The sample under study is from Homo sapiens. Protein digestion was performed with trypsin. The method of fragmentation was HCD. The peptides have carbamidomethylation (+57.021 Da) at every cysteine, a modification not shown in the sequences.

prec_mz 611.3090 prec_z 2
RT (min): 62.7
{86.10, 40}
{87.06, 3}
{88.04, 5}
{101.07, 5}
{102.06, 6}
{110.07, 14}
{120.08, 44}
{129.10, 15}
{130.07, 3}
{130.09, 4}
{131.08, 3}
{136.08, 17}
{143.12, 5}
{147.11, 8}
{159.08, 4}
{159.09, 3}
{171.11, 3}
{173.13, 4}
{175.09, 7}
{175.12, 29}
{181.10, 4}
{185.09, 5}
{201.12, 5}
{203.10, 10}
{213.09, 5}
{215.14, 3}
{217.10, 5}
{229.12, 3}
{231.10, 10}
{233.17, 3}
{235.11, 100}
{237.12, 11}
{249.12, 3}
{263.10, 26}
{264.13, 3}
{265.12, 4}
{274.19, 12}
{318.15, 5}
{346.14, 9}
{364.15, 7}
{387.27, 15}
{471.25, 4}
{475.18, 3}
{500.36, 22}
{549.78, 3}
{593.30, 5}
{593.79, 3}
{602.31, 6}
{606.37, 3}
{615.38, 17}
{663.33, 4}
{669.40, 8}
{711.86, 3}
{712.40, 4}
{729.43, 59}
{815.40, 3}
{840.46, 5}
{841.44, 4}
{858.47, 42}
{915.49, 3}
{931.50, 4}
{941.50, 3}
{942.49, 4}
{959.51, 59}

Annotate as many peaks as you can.
175.12: y1
274.19: y2
387.27: y3
500.36: y4
615.38: y5
729.43: y6
858.47: y7
959.51: y8
263.10: b2
364.15: b3
712.40: y6-NH3
840.46: y7-H2O
841.44: y7-NH3
941.50: y8-H2O
942.49: y8-NH3
471.25: y8-H2O++
346.14: b3-H2O
475.18: b4-H2O
88.04: a1
235.11: a2
602.31: precursor-H2O++
201.12: DL-CO internal
203.10: TE-CO internal
213.09: TE-H2O internal
229.12: DL internal
231.10: TE internal
249.12: FT internal
86.10: imm(L/I)
87.06: imm(N)
102.06: imm(E)
120.08: imm(F)

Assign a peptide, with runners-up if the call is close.
1. N(deam)FTENDLLVR - firm, 99%